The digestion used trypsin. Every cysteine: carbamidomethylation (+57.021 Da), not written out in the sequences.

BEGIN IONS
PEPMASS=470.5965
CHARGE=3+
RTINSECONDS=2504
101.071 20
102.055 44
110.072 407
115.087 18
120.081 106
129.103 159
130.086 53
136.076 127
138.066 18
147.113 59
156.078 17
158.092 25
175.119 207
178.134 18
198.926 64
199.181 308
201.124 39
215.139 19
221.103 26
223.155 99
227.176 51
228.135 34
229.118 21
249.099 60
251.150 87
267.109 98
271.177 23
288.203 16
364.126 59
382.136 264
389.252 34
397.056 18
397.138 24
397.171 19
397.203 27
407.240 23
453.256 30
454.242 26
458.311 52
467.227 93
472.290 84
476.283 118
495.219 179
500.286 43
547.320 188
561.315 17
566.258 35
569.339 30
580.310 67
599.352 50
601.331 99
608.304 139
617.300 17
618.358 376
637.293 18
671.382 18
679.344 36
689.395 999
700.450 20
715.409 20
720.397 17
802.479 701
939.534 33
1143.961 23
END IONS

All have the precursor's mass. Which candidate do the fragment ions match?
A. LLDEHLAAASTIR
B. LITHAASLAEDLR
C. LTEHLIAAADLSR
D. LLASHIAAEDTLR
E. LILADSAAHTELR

Answer: A

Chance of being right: 0.99
Interpreted peaks: 102.055 = E immonium, 110.072 = H immonium, 158.092 = y(1)-NH3, 175.119 = y(1), 199.181 = a(2), 201.124 = internal LD-CO, 215.139 = internal TI, 223.155 = internal HL-CO, 227.176 = b(2), 229.118 = internal LD, 249.099 = internal EH-H2O, 251.150 = internal HL, 267.109 = internal EH, 271.177 = y(2)-NH3, 288.203 = y(2), 364.126 = internal DEH-H2O, 382.136 = internal DEH, 389.252 = y(3), 476.283 = y(4), 495.219 = internal LDEH, 547.320 = y(5), 580.310 = a(5), 601.331 = y(6)-NH3, 608.304 = b(5), 618.358 = y(6), 671.382 = y(7)-H2O, 689.395 = y(7), 802.479 = y(8), 939.534 = y(9)
Likely also present: RLTEVLNKGLIR (3+, m/z 471.30): 458.311 = y(4), 500.286 = b(4), 599.352 = b(5), 700.450 = y(6)